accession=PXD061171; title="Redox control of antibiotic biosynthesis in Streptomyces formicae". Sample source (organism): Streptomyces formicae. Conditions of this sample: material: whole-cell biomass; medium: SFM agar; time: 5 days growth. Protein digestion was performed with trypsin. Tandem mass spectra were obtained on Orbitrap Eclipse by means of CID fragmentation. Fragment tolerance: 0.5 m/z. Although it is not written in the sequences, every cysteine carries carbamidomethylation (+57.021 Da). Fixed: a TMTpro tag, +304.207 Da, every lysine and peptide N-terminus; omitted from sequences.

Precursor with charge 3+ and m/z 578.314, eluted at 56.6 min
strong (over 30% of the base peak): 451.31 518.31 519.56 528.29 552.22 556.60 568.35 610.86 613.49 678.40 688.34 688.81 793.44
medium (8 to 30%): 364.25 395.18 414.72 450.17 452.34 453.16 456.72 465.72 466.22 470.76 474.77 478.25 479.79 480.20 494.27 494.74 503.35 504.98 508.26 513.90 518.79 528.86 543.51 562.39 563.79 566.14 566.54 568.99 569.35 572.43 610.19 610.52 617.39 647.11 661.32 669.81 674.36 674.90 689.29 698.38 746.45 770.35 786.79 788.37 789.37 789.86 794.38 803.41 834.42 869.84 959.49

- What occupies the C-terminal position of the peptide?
  Residue: arginine (R).

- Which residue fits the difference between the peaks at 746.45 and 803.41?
  The distance between the peaks is 56.96, which fits the residue mass of glycine (G), 57.02.

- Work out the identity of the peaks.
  {"528.29": "b7²⁺", "793.44": "y7", "613.49": "b9²⁺", "678.40": "y6", "572.43": "precursor-H2O³⁺", "470.76": "b6²⁺", "803.41": "b5", "746.45": "b4", "465.72": "y8²⁺", "494.27": "y9²⁺", "508.26": "y4", "395.18": "y3", "669.81": "b10²⁺", "794.38": "y7 isotope", "617.39": "b3", "698.38": "b11²⁺"}

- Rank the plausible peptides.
  LAQEGHDVAIGYR
Reliability: 0.99

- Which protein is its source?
  Short-chain dehydrogenase/reductase SDR (KY5_7299, A0A291QLA5), residues 24 to 36.

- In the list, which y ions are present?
  y3, y4, y6, y7, y8 and y9.